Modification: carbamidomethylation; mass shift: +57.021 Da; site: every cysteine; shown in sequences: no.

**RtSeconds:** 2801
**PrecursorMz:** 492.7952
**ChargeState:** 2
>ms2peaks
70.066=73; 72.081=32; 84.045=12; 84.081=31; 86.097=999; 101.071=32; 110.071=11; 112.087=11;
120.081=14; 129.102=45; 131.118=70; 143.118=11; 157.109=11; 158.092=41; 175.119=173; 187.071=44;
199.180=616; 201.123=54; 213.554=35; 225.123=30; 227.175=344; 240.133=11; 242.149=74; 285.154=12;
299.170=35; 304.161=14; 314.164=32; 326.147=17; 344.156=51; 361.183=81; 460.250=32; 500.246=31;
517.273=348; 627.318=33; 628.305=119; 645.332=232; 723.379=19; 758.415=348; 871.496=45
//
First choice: LLLQGVGER - very high
PTMs: none
Precursor error: -0.5 ppm
Protein: Cobalamin biosynthesis protein CobW (SAMN04488557_0513, A0A1I7MVX0)
Position in protein: 297-305
Observed mass: 983.576 Da
What each peak is:
86.097 immonium L/I
199.180 a2
517.273 y5
758.415 y7
227.175 b2
645.332 y6
175.119 y1
628.305 y6-NH3
361.183 y3
242.149 internal LQ
344.156 y3-NH3
871.496 y8
187.071 internal GE
158.092 y1-NH3
299.170 internal LQG
627.318 y6-H2O
101.071 immonium Q
314.164 y6-H2O^2
72.081 immonium V
460.250 y4
500.246 y5-NH3
304.161 y2
285.154 internal QGV
84.045 immonium E-H2O
112.087 immonium R-NH3
157.109 y1-H2O

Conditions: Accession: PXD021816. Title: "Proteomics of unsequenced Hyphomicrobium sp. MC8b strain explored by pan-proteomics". This one is from Hyphomicrobium sp. MC8b. The sample: strain: MC8b; material: cells; medium: mineral minimal medium; time: exponential phase; genome: PRJEB40967. The protein sample was treated with trypsin for digestion. The instrument in this experiment was Q Exactive HF.